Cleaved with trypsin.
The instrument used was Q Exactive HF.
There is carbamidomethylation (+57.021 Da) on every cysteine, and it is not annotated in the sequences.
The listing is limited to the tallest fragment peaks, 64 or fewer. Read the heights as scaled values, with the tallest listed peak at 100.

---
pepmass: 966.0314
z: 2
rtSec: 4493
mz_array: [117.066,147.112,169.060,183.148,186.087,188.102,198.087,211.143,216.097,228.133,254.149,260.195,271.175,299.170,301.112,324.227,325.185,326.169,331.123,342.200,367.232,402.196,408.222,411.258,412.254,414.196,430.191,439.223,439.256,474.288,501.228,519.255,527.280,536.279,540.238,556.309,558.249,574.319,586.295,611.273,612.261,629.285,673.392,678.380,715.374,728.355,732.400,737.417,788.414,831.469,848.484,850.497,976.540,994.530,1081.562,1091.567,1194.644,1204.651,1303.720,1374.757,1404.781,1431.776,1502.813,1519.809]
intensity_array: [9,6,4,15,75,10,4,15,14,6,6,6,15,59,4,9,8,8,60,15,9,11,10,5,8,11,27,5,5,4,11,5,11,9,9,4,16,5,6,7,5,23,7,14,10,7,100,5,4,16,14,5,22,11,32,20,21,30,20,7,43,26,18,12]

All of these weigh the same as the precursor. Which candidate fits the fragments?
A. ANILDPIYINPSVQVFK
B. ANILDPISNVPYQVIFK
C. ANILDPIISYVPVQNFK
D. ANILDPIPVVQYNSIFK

The answer is C.

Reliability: very strong
What each peak is: 147.11 = y1; 169.06 = b2-NH3; 183.15 = int PI-CO; 186.09 = b2; 211.14 = int PI; 228.13 = int NI; 271.18 = a3; 299.17 = b3; 324.23 = int PII; 325.19 = int PVQ; 326.17 = int LDP; 342.20 = int ILD; 408.22 = y3; 411.26 = int PIIS; 412.25 = b4; 439.26 = int ILDP; 519.26 = y4-NH3; 527.28 = b5; 536.28 = y4; 574.32 = int PIISY; 586.30 = int PVQNF; 673.39 = int PIISYV; 715.37 = y6-NH3; 732.40 = y6; 737.42 = b7; 831.47 = y7; 850.50 = b8; 994.53 = y8; 1081.56 = y9; 1194.64 = y10; 1404.78 = y12; 1519.81 = y13